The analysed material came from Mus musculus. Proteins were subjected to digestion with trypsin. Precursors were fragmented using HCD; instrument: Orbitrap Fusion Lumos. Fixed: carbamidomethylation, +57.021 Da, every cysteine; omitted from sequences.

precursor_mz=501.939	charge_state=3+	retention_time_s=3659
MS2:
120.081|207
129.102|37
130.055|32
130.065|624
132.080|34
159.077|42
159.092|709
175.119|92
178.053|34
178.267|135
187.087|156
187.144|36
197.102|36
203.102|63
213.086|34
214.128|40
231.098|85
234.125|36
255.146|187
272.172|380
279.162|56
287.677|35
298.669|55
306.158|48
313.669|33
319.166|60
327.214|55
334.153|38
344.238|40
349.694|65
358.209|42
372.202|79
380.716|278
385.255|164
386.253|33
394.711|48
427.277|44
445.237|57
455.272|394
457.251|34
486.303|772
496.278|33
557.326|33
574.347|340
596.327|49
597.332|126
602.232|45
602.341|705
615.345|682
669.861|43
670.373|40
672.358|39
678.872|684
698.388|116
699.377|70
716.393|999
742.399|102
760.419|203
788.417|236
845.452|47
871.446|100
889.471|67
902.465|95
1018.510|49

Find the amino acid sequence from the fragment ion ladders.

With m/z 501.939 and charge 3+, the precursor has a neutral mass of 1502.795 Da.

Take water plus a proton (19.018) as the start and read the y series from the C-terminus:
y1 175.119: +156.101 = R
y2 272.172: +97.053 = P
y3 385.255: +113.083 = L/I
y4 486.303: +101.048 = T
y5 615.345: +129.042 = E
y6 716.393: +101.048 = T
y7 902.465: +186.072 = W
Intact peptide (MH+) less the final y ion: 601.34 = a gap of unknown composition

Take a proton (1.007) as the start and read the b series from the N-terminus:
b2 214.128: +213.121 = a mass that would fit G + R, or N + V
b3 327.214: +113.086 = L/I
b4 455.272: +128.058 = Q
b5 602.341: +147.069 = F
b6 788.417: +186.076 = W
b7 889.471: +101.054 = T
b8 1018.510: +129.039 = E

Reading, N- to C-terminus: [gap 213.121]LQFWTETLPR (unresolved stretches are given as masses). Each L may be isoleucine.

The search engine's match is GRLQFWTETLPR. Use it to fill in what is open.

213.121 = GR (calculated 213.123)
Its calculated mass is 1502.799 Da, and the precursor gives 1502.795.

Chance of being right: 99%
Assignments:
* 175.119 = y1
* 272.172 = y2
* 385.255 = y3
* 486.303 = y4
* 615.345 = y5
* 716.393 = y6
* 902.465 = y7
* 214.128 = b2
* 327.214 = b3
* 455.272 = b4
* 602.341 = b5
* 788.417 = b6
* 394.711 = b6^2
* 889.471 = b7
* 445.237 = b7^2
* 1018.510 = b8
* 255.146 = y2-NH3
* 597.332 = y5-H2O
* 698.388 = y6-H2O
* 349.694 = y6-H2O^2
* 197.102 = b2-NH3
* 427.277 = a4
* 574.347 = a5
* 203.102 = internal TE-CO
* 213.086 = internal TE-H2O
* 231.098 = internal TE
* 306.158 = internal FW-CO
* 334.153 = internal FW
* 120.081 = Imm-F
* 159.092 = Imm-W